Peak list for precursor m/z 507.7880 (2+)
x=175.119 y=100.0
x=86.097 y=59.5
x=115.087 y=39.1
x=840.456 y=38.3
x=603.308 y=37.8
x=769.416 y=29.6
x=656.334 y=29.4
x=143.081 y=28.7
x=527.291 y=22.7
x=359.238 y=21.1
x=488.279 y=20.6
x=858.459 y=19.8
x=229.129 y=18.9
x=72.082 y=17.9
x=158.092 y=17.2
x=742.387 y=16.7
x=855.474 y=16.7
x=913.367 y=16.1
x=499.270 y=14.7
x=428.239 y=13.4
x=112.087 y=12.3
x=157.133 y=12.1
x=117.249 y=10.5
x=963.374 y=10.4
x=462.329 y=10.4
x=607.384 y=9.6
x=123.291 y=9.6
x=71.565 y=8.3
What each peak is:
y1 +R	175.119
y3 +LA	359.238
y4 +E	488.279
y5 +D	603.308
b2 +AA	143.081
b5 +LRD	527.291
b6 +E	656.334
b7 +L	769.416
b8 +A	840.456
y1-NH3	158.092
y2-NH3	229.129
y6-NH3	742.387
y7-NH3	855.474
y7-NH3^2	428.239
a2	115.087
precursor-NH3^2	499.270
imm. L/I	86.097
imm. R-NH3	112.087
Candidates, best first:
- AALRDELAR (confidence 99%)
Calculated mass: 1013.5618 Da
Precursor error: -0.3 ppm
Share of listed intensity explained: 81%

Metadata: Species listed for the study: Leishmania tarentolae and Trypanosoma cruzi cruzi. Protein digestion was performed with trypsin. Mass spectrometer used: Q Exactive.